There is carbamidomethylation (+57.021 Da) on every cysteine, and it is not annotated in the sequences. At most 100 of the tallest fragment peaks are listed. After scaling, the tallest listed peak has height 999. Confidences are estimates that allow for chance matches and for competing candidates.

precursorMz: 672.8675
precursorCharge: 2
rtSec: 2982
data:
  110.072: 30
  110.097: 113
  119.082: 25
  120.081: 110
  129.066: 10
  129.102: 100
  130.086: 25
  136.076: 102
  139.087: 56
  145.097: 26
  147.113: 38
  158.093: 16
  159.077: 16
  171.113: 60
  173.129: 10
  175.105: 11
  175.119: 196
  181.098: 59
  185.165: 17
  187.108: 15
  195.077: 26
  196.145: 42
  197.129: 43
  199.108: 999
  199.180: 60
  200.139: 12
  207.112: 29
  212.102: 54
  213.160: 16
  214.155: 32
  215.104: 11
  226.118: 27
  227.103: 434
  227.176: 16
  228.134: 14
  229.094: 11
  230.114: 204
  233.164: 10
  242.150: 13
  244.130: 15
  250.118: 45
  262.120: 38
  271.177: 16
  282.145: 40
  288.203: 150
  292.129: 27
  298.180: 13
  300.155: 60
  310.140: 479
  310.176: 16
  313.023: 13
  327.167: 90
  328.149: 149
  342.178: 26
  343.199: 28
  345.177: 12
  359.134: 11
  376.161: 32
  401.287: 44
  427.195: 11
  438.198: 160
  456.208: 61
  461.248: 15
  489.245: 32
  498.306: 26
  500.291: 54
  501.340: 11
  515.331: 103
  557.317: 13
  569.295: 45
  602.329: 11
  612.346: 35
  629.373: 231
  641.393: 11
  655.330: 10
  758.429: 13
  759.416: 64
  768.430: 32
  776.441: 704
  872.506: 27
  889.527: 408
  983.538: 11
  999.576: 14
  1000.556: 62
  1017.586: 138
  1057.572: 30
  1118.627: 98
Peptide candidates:
- (+42.01)-DVAQIFNNILR | high
Molecular formula: C60H97N17O18 | Mass error: +0.5 ppm | Intensity explained: 53% | Precursor neutral mass: 1343.720 Da | Stretches of unproven order: D1-A3
Ion assignments: y6+ (776.441), b3-H2O+ (310.140), y7+ (889.527), y5+ (629.373), y1+ (175.119), b4-H2O+ (438.198), y2+ (288.203), b3+ (328.149), y8+ (1017.586), imm. F (120.081), y4+ (515.331), y6-NH3+ (759.416), y8-NH3+ (1000.556), b4+ (456.208), int VA (171.113), int IL-CO (199.180), a3+ (300.155), b5+ (569.295), y3+ (401.287), int FN (262.120), y5-NH3+ (612.346), int FNN (376.161), int IFNN (489.245), int QI-CO (214.155), y7-NH3+ (872.506), y4-NH3+ (498.306), int NNI (342.178), int IL (227.176), y2-NH3+ (271.177), y1-NH3+ (158.093), int NI (228.134), int QI (242.150), int NI-CO (200.139), int NN (229.094)

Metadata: Species of origin: Homo sapiens. Enzymatic digestion was performed using trypsin. Fragmentation used: HCD.